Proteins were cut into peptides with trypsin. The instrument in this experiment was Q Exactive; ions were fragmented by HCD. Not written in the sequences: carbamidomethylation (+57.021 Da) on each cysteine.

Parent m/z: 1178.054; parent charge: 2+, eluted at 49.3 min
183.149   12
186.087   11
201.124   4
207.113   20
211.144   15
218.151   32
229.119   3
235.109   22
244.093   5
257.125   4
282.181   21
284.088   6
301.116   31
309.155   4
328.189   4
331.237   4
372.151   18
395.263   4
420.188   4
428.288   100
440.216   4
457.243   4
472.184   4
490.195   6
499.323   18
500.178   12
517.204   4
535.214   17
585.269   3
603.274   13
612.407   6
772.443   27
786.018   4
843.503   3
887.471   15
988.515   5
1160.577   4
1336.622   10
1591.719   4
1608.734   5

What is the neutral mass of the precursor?
First m/z − 1.00728, then × 2: 2354.093 Da.

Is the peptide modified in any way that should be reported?
Yes. Mods: deamidation on N15.

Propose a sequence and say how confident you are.
YAGQDIVSNASCTTN[Deamidated]CLAPLAK - high, 99%

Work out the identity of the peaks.
y(2) = 218.15, y(3) = 331.24, y(4) = 428.29, y(5) = 499.32, y(6) = 612.41, y(7) = 772.44, y(8) = 887.47, y(9) = 988.52, y(12) = 1336.62, y(15) = 1608.73, b(2) = 235.11, b(4) = 420.19, b(5) = 535.21, y(2)-NH3 = 201.12, y(15)-NH3 = 1591.72, b(5)-H2O = 517.20, a(2) = 207.11, PL-CO internal = 183.15, GQ internal = 186.09, PL internal = 211.14, DI internal = 229.12, QD internal = 244.09, AGQ internal = 257.13, LAP internal = 282.18, GQD internal = 301.12, DIV internal = 328.19, AGQD internal = 372.15, LAPL internal = 395.26, TN[Deamidated]CL internal = 490.20

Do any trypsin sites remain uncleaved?
Count: 0.

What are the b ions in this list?
b2, b4 and b5.

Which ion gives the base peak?
m/z 428.288 corresponds to y(4), i.e. the last 4 residues (PLAK), charge 1+.

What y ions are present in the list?
y2, y3, y4, y5, y6, y7, y8, y9, y12 and y15.